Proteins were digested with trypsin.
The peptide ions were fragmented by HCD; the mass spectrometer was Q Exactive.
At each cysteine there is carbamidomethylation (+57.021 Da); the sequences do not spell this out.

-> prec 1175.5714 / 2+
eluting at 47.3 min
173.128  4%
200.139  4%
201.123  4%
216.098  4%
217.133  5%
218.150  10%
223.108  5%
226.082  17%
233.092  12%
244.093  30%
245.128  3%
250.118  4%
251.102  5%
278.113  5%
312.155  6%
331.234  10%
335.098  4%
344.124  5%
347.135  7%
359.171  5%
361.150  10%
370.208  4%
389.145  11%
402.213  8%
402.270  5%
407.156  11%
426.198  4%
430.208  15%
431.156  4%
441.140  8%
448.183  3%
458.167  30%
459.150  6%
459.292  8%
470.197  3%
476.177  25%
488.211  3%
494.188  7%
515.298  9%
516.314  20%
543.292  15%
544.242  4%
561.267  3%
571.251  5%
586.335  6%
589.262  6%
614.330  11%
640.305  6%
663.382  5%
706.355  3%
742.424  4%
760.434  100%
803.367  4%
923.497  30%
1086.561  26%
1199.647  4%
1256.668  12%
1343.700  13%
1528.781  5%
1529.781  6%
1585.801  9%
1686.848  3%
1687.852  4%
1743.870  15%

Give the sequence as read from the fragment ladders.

Neutral mass 2349.128 Da (precursor m/z 1175.5714, 2+).

Series: y; read from: C-terminus; start: water plus a proton (19.018):
y2 218.150: +199.132 = a gap that fits A + K (order open)
y3 331.234: +113.084 = L/I
y4 402.270: +71.036 = A
y5 459.292: +57.022 = G
y6 516.314: +57.022 = G
y7 663.382: +147.068 = F
y8 760.434: +97.052 = P
y9 923.497: +163.063 = Y
y10 1086.561: +163.064 = Y
y11 1199.647: +113.086 = L/I
y12 1256.668: +57.021 = G
y13 1343.700: +87.032 = S
y15 1528.781: +185.081 = a gap that fits A + N, or G + Q (order open)
y16 1585.801: +57.020 = G
y17 1686.848: +101.047 = T
y18 1743.870: +57.022 = G
Gap between the last y ion and the whole peptide (MH+): 606.27 = a gap, not read here

Reading the b ions from the N-terminus, with a proton (1.007) as the start:
b2 244.093: +243.086 = a gap that fits D + Q, or E + N, or G + W (order open)
b3 407.156: +163.063 = Y
b4 494.188: +87.032 = S

Given the precursor mass, the b ion at 494.188 and the y ion at 1743.870 break bonds that are 113.08 apart: L/I

Sequence with mass gaps: (243.086 Da)YSLGTG(185.081 Da)SGLYYPFGGAL(199.132 Da). L is written for L/I.

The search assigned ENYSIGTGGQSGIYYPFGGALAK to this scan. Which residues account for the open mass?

243.086 = EN (calculated 243.086)
185.081 = GQ (calculated 185.080)
199.132 = AK (calculated 199.132)
Calculated mass 2349.128 Da; observed 2349.128 Da.

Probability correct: 99%
Annotation:
* 760.434 = y8
* 244.093 = b2
* 923.497 = y9
* 1086.561 = y10
* 476.177 = b4-18
* 516.314 = y6
* 226.082 = b2-18
* 1743.870 = y18
* 430.208 = PFGGA internal
* 543.292 = PFGGAL internal
* 1343.700 = y13
* 233.092 = YS-18 internal
* 1256.668 = y12
* 407.156 = b3
* 389.145 = b3-18
* 331.234 = y3
* 218.150 = y2
* 1585.801 = y16
* 459.292 = y5
* 494.188 = b4
* 589.262 = b5-18
* 1529.781 = y15 isotope
* 402.270 = y4
* 359.171 = PFGG internal
* 278.113 = NY internal
* 1528.781 = y15
* 251.102 = YS internal
* 217.133 = PF-28 internal
* 663.382 = y7
* 223.108 = YS-28 internal
* 571.251 = YYPF internal
* 1687.852 = y17 isotope
* 200.139 = y2-18
* 1199.647 = y11
* 216.098 = a2
* 201.123 = y2-17
* 250.118 = NY-28 internal
* 1686.848 = y17
* 245.128 = PF internal